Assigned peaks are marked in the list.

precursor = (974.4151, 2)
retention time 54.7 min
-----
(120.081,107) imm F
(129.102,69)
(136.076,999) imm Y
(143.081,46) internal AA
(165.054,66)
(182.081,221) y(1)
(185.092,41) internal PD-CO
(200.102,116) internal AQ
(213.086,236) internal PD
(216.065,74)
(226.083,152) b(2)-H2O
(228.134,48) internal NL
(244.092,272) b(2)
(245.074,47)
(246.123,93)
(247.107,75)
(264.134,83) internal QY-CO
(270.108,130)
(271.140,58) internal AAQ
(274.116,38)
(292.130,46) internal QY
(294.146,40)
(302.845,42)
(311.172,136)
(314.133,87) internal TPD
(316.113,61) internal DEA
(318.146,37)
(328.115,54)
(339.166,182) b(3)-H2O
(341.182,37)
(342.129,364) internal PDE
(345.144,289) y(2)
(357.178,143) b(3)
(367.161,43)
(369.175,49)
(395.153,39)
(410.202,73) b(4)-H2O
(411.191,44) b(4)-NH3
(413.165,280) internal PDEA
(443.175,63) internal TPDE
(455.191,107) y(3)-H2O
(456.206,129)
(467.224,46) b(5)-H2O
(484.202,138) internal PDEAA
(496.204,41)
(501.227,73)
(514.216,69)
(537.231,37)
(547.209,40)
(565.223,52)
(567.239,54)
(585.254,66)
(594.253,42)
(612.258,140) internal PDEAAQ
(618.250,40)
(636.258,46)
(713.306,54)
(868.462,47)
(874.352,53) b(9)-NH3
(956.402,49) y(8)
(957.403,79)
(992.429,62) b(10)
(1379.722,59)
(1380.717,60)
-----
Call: ENLAGSDGFTPDEAAQYY (90%)
Mods: none
Precursor error: -0.7 ppm
Explained intensity: 69%
Bonds covered: 5 of 17
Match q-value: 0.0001
Residues whose order the peaks leave open: E1-N2, A4-T10, P11-Q16

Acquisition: Recorded for this sample: material: conidial surface peptides (trypsin shaving); medium: potato dextrose agar. The protease used was trypsin. Tandem mass spectra were obtained on Q Exactive HF.